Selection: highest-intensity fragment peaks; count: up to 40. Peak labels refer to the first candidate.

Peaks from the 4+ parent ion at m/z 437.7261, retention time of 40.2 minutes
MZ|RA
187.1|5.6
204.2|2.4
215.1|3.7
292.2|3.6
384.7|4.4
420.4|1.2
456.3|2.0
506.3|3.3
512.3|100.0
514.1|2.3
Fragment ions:
512.3 → y4
506.3 → y9^2+
Best candidate: YGYAPKGSSLVLYSDK - uncertain, 60%
Measured neutral mass: 1746.875 Da

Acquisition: Sampled organism(s): Homo sapiens. Protein digestion was performed with trypsin. Note that the data were acquired on LTQ Orbitrap Velos with CID fragmentation. MS2 resolution: low (0.5 m/z tolerance).